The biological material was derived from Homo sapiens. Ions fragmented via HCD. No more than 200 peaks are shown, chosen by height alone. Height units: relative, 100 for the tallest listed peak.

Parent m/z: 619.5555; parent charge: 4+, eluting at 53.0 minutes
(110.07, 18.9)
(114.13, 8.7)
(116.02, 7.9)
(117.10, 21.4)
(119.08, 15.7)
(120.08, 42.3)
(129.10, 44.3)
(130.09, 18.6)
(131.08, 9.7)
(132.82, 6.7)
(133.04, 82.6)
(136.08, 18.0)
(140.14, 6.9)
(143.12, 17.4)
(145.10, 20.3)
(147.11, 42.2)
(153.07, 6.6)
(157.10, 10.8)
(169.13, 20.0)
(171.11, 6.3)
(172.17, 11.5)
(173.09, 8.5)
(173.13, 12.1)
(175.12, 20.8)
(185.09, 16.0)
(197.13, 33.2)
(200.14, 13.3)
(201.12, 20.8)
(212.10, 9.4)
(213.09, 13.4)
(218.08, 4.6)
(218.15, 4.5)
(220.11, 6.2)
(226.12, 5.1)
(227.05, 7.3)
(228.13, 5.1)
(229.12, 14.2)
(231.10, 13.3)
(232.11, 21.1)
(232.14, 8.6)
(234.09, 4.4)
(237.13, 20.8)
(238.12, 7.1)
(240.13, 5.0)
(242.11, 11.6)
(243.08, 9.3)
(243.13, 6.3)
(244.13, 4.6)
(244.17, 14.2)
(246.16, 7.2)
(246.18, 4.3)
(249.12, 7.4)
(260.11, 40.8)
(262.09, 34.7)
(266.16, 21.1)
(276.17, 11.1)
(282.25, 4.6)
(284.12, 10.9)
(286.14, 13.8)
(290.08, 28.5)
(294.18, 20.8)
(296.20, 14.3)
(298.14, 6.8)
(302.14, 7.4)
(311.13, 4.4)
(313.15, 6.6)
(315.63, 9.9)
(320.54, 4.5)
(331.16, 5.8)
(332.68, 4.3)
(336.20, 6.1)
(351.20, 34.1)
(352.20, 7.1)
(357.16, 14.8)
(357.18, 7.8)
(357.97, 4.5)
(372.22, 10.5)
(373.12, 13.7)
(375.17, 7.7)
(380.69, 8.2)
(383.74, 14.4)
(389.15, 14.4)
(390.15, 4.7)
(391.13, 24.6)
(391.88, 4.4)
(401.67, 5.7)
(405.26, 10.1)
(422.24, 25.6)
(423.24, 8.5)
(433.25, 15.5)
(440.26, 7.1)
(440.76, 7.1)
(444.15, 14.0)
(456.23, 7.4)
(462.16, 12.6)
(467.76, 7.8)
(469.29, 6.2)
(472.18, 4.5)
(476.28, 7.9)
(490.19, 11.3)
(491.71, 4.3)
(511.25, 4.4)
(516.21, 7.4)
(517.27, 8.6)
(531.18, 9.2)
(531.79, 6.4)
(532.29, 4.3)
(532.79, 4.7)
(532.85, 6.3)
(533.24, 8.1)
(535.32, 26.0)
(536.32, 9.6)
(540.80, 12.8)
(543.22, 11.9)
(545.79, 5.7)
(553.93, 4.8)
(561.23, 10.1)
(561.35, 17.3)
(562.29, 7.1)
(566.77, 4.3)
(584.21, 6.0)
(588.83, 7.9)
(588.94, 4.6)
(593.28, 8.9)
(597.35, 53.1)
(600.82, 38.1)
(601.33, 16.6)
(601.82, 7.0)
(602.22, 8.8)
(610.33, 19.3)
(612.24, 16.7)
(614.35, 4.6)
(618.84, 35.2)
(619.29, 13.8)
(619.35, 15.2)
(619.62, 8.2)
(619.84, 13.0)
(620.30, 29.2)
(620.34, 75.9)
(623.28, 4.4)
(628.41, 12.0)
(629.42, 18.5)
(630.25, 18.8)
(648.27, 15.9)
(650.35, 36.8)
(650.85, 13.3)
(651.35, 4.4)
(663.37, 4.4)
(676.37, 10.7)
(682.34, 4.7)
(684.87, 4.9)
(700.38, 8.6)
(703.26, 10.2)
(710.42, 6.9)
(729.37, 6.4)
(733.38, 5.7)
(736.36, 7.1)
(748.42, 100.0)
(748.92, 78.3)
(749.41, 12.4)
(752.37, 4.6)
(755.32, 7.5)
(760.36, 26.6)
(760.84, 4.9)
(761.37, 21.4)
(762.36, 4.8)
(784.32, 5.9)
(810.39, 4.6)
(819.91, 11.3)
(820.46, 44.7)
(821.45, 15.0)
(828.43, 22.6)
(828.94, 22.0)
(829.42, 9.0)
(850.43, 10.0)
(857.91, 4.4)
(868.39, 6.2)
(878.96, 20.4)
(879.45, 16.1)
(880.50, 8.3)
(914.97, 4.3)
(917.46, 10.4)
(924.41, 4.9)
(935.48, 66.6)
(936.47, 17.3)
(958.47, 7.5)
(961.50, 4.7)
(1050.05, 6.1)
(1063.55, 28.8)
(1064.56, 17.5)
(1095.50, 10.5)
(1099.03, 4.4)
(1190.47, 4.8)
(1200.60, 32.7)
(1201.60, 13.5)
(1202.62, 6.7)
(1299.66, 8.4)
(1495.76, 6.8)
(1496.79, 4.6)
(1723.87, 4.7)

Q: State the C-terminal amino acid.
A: Lysine (K).

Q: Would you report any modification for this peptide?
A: Modified: yes (carbamidomethylation on C2 and carbamidomethylation on C9).

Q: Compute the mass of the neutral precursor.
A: It comes to 2474.193 Da, via (m/z − 1.00728) × 4.

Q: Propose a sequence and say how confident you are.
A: VC[Carbamidomethyl]ETASATC[Carbamidomethyl]PVVHKDGIDLAGFK (prob. 0.99)

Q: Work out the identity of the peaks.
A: imm H = 110.07; imm F = 120.08; y1-H2O = 129.10; y1-NH3 = 130.09; imm C(cam) = 133.04; y1 = 147.11; a2 = 232.11; b2 = 260.11; y2-H2O = 276.17; int ETA-H2O = 284.12; int DGI = 286.14; y2 = 294.18; int PVV = 296.20; int ETA = 302.14; int TASA = 331.16; int VVH = 336.20; y3 = 351.20; y3 13C = 352.20; int C[Carbamidomethyl]PV = 357.16; int DLAG = 357.18; int C[Carbamidomethyl]ET-H2O = 373.12; b3 = 389.15; int C[Carbamidomethyl]ET = 391.13; y4 = 422.24; y4 13C = 423.24; int PVVH = 433.25; int C[Carbamidomethyl]PVV = 456.23; int C[Carbamidomethyl]ETA = 462.16; b4-H2O = 472.18; b4 = 490.19; y10^2 = 532.29; y10^2 13C = 532.79; a5 = 533.24; y5 = 535.32; y5 13C = 536.32; b5-H2O = 543.22; b5 = 561.23; int PVVHK = 561.35; y11^2 = 600.82; y11^2 13C = 601.33; y11^2 13C2 = 601.82; b6-H2O = 630.25; b6 = 648.27; y6 = 650.35; y6 13C = 651.35; int PVVHKD = 676.37; y14^2 = 748.42; y14^2 13C = 748.92; y15-NH3^2 = 819.91; y8 = 820.46; y15^2 = 828.43; y15^2 13C = 828.94; y16^2 = 878.96; y16^2 13C = 879.45; y9 = 935.48